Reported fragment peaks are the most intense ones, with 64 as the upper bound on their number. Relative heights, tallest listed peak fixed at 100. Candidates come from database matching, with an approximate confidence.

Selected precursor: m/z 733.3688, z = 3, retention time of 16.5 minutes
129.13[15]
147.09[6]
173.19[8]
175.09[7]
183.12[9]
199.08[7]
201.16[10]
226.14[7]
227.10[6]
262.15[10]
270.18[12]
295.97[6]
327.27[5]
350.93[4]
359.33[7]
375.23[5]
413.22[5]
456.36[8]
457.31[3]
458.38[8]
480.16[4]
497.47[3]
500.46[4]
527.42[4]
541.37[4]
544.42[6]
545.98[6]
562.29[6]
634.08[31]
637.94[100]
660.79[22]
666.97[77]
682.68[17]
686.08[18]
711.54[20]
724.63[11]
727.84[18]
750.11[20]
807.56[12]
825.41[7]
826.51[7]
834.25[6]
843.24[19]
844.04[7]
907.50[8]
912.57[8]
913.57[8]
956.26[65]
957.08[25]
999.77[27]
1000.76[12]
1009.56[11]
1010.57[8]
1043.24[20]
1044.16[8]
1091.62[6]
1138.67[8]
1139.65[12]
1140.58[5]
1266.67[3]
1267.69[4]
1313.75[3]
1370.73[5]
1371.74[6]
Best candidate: LSSPEADKGPEEEENKVLAR, very strong
Modifications: none
Theoretical neutral mass: 2197.0863 Da
Precursor error: -0.8 ppm
Intensity explained: 54%
Order not shown by the fragments: P10-E11, E12-K16, L18-A19
Interpreted peaks:
129.13[15] n/a
147.09[6] n/a
173.19[8] a2
175.09[7] y1
183.12[9] b2-H2O
199.08[7] n/a
201.16[10] b2
226.14[7] n/a
227.10[6] n/a
262.15[10] n/a
270.18[12] b3-H2O
295.97[6] n/a
327.27[5] n/a
350.93[4] n/a
359.33[7] y3
375.23[5] n/a
413.22[5] n/a
456.36[8] n/a
457.31[3] n/a
458.38[8] y4
480.16[4] n/a
497.47[3] n/a
500.46[4] y13+++
527.42[4] n/a
541.37[4] n/a
544.42[6] y9++
545.98[6] n/a
562.29[6] n/a
634.08[31] n/a
637.94[100] y17+++
660.79[22] n/a
666.97[77] y18+++
682.68[17] n/a
686.08[18] y12++
711.54[20] n/a
724.63[11] n/a
727.84[18] n/a
750.11[20] y13++ or b14++
807.56[12] y14++
825.41[7] n/a
826.51[7] n/a
834.25[6] n/a
843.24[19] y15++
844.04[7] n/a
907.50[8] y16++
912.57[8] n/a
913.57[8] n/a
956.26[65] y17++
957.08[25] n/a
999.77[27] y18++
1000.76[12] n/a
1009.56[11] n/a
1010.57[8] n/a
1043.24[20] y19++
1044.16[8] n/a
1091.62[6] n/a
1138.67[8] n/a
1139.65[12] n/a
1140.58[5] n/a
1266.67[3] n/a
1267.69[4] n/a
1313.75[3] y11
1370.73[5] y12
1371.74[6] y12 M+1

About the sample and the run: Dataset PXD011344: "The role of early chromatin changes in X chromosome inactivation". Species: Mus musculus. Experimental condition: strain: TX1072 female embryonic stem cell line or derived clone; material: embryonic stem cell nuclear extract; extract: anti-FLAG immunoprecipitation, on-bead digest. The protease used was trypsin. Mass spectrometer Orbitrap Fusion, fragmentation HCD. Fragment tolerance: 0.5 m/z.